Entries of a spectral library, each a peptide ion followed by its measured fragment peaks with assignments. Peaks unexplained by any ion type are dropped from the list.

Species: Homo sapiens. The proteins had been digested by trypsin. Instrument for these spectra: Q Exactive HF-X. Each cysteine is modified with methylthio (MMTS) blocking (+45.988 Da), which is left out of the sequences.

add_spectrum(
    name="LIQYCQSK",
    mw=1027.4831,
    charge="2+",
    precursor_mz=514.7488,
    m_z=[101.071, 129.103, 147.113, 199.181, 216.135, 227.175, 234.145, 242.149, 278.064, 344.192, 345.176, 362.207, 392.659, 441.129, 511.200, 674.260, 784.312, 785.293, 802.326],
    intensity=[27, 19, 14, 100, 7, 13, 18, 8, 9, 8, 12, 8, 11, 11, 29, 27, 10, 33, 18],
    label=["Q immonium", "y1-H2O", "y1", "a2", "y2-H2O", "b2", "y2", "internal-IQ", "internal-CQ", "y3-H2O", "y3-NH3", "y3", "y6-H2O++", "internal-QYC", "y4", "y5", "y6-H2O", "y6-NH3", "y6"]
)
Chance of being right: 0.99

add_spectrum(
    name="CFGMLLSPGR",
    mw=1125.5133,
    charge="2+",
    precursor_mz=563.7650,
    m_z=[120.081, 175.118, 201.123, 269.077, 297.072, 329.191, 354.095, 416.225, 529.307, 642.399, 830.456],
    intensity=[34, 32, 30, 100, 35, 37, 79, 83, 81, 62, 85],
    label=["F immonium", "y1", "internal-LS", "a2", "b2", "y3", "b3", "y4", "y5", "y6", "y8"]
)
Chance of being right: 0.99